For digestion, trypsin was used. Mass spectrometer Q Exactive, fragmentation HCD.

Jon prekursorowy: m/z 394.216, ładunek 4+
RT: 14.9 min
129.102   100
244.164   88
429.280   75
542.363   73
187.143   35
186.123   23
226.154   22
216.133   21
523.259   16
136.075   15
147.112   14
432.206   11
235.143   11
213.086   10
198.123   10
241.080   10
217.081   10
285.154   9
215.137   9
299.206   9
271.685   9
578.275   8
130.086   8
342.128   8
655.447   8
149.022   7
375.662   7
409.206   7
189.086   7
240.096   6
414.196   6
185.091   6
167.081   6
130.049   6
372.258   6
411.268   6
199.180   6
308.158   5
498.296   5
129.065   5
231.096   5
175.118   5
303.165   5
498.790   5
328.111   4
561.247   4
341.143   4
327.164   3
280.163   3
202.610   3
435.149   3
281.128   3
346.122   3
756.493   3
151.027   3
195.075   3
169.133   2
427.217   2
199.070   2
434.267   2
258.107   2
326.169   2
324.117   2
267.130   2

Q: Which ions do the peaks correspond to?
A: y1 147.112, y2 244.164, y3 372.258, y4 429.280, y5 542.363, y5(2+) 271.685, y6 655.447, y7 756.493, b2 216.133, b3 303.165, b4 432.206, b5 561.247, b5(2+) 281.128, y1-H2O 129.102, y1-NH3 130.086, y2-H2O 226.154, y4-H2O 411.268, y8-H2O(2+) 434.267, y9-H2O(2+) 498.296, y9-NH3(2+) 498.790, b2-H2O 198.123, b3-H2O 285.154, b4-H2O 414.196, internal GK 186.123, internal TI-CO 187.143, internal SE-CO 189.086, internal SE-H2O 199.070, internal ET-H2O 213.086, internal TI 215.137, internal SE 217.081, internal ET 231.096, internal EQ-H2O 240.096, internal EQ 258.107, internal LGK 299.206, internal SEE-H2O 328.111, internal SEE 346.122

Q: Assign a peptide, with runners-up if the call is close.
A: SKSEEQETILGKPK 0.99

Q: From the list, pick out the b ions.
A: b2, b3, b4 and b5.

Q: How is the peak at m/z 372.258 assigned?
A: The peak at m/z 372.258 belongs to y3, i.e. the last 3 residues (KPK), charge 1+.

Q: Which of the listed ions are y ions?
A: y1, y2, y3, y4, y5, y6 and y7.

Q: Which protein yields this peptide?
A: Nucleoporin NUP116/NSP116 (NUP116, Q02630), residues 884 to 897.